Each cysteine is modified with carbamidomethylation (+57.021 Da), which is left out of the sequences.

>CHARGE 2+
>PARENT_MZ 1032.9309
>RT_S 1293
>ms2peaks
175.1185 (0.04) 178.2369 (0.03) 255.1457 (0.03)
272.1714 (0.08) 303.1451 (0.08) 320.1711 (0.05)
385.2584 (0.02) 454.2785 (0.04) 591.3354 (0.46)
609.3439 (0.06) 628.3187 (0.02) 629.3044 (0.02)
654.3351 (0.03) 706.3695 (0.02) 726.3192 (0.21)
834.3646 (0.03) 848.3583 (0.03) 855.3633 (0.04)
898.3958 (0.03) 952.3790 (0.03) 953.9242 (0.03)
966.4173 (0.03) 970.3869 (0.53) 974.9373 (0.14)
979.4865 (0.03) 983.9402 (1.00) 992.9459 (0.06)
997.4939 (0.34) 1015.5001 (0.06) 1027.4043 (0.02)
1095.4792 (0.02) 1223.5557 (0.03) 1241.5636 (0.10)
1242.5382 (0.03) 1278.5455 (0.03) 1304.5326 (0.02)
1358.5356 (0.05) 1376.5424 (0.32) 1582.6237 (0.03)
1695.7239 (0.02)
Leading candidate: YRYQDEDGPHDHS(ph)LPR
Confidence: 99%
PTMs: phosphorylation on S13
Formula: C85H122N27O32P
Calculated monoisotopic mass: 2063.8487 Da
Bonds covered: 10 of 15
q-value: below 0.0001
Protein: Disks large homolog 2 (Dlg2, Q91XM9)
Location: 16-31
Order not shown by the fragments: Y1-R2, Q4-D5, P9-D11, H12-S13
Peak labels:
precursor-H3PO4^2 983.9402
b(7) 970.3869
y(5)-H3PO4 591.3354
y(9)-H3PO4 997.4939
b(11) 1376.5424
b(5) 726.3192
y(11)-H3PO4 1241.5636
b(2)-NH3 303.1451
y(2) 272.1714
b(2) 320.1711
b(11)-H2O 1358.5356
y(4)-H3PO4 454.2785
b(6) 855.3633
y(1) 175.1185
b(7)-H2O 952.3790
y(2)-NH3 255.1457
y(13) 1582.6237
b(14)-H3PO4^2 848.3583
y(3) 385.2584
y(9) 1095.4792
b(14)-H3PO4 1695.7239
b(8) 1027.4043

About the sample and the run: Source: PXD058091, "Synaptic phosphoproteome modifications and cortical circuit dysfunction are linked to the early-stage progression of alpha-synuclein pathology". Taxon: Mus musculus. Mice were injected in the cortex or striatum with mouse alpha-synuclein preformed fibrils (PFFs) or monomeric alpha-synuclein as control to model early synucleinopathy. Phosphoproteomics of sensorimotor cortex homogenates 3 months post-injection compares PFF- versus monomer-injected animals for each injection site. Sample conditions: strain: C57; material: sensorimotor cortex homogenate; treatment: alpha-synuclein preformed fibrils; time: 3 months post-injection; extract: phosphopeptide enrichment (PolyMAC). Cleavage enzyme: trypsin. Instrument: Orbitrap Fusion Lumos, HCD.